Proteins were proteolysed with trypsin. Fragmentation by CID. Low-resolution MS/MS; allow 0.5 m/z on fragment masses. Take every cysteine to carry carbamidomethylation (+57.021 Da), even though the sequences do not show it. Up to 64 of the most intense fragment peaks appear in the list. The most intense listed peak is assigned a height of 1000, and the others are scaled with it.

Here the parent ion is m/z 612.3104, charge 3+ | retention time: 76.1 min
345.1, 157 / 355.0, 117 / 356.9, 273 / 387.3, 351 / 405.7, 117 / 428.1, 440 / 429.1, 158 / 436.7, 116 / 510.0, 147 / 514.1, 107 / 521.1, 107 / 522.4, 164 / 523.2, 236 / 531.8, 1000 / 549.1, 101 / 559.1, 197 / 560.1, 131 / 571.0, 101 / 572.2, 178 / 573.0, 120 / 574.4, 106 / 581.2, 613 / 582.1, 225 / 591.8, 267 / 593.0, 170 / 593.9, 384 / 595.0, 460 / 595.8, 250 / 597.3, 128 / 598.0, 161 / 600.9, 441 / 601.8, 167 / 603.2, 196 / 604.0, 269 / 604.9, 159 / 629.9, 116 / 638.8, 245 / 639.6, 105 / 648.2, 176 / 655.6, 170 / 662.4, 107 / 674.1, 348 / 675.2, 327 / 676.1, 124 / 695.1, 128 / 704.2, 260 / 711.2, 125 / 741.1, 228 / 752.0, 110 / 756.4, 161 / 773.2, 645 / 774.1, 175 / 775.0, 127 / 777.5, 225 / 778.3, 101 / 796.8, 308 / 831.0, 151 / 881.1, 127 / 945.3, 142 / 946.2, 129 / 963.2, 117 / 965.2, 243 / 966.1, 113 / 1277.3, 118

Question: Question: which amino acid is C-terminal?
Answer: R = arginine.

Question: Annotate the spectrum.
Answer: 428.1 -> y(4), 559.1 -> y(5) +M, 674.1 -> y(6) +D, 773.2 -> y(7) +V, 387.3 -> y(7)²⁺, 436.7 -> y(8)²⁺ +V, 510.0 -> y(9)²⁺ +F, 574.4 -> y(10)²⁺ +Q, 655.6 -> y(11)²⁺ +Y, 796.8 -> y(14)²⁺ +PNA, 963.2 -> b(8), 531.8 -> b(9)²⁺ +V, 581.2 -> b(10)²⁺ +V, 638.8 -> b(11)²⁺ +D, 704.2 -> b(12)²⁺ +M, 831.0 -> b(15)²⁺ +PGV, 572.2 -> b(10)-H2O²⁺, 429.1 -> y(4) 13C, 774.1 -> y(7) 13C

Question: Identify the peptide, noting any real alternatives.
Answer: ELPNAYQFVVDMPGVR
Conf.: 0.99

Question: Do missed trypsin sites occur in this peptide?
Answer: Missed sites: 0.

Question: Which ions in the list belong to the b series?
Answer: b8, b9, b10, b11, b12 and b15.

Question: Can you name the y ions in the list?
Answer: y4, y5, y6, y7, y8, y9, y10, y11 and y14.